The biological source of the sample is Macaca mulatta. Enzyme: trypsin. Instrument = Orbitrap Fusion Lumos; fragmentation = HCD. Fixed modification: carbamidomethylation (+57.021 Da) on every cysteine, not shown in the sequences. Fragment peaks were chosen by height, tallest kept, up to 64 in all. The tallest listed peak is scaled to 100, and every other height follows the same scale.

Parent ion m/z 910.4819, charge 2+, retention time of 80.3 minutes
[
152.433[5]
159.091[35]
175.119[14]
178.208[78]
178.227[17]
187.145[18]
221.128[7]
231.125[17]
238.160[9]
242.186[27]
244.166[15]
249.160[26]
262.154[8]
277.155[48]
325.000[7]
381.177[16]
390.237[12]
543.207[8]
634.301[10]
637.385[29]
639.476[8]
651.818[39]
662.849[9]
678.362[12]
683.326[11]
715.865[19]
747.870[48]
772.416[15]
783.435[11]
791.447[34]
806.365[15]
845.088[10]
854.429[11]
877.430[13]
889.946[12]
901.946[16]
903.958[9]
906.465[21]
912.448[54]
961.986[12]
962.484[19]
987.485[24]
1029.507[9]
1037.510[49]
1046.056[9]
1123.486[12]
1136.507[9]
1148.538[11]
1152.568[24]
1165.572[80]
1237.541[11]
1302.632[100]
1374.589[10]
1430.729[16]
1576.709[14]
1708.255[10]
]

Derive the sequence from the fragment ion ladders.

The uncharged mass of the precursor at m/z 910.4819 (2+) is 1818.949 Da.

The y series is read from the C-terminus and starts from water plus a proton (19.018):
y1 175.119: +156.101 = R
y2 262.154: +87.035 = S
y? 678.362: +416.208 = unidentified residues
y? 791.447: +113.085 = L/I
y? 906.465: +115.018 = D
y? 1037.510: +131.045 = M
y? 1165.572: +128.062 = Q
y? 1302.632: +137.060 = H
y? 1430.729: +128.097 = K
Last y -> MH+ (whole peptide): 389.23 = unidentified residues

b ladder, starting at 1.007 for a proton, read from the N-terminus:
b2 277.155: +276.148 = a gap that could be L/I + Y
b3 390.237: +113.082 = L/I
b? 1029.507: +639.270 = unidentified residues

The steps fix {276.148}LKHQMDL{416.208}SR, where a mass stands for residues that they leave open. Each L may be isoleucine.

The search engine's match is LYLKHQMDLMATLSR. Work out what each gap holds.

Gap 276.148 -> LY (276.147)
Gap 416.208 -> MATL (416.209)
Total: 1818.948 Da calculated, 1818.949 Da from the precursor.

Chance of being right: 99%
Explained peaks:
175.119 y1 +R
262.154 y2 +S
678.362 y6
791.447 y7 +L
906.465 y8 +D
1037.510 y9 +M
1165.572 y10 +Q
1302.632 y11 +H
651.818 y11^2+
1430.729 y12 +K
715.865 y12^2+
772.416 y13^2+ +L
277.155 b2 +LY
390.237 b3 +L
1029.507 b8
1148.538 y10-17
637.385 b5-18
249.160 a2
242.186 int LK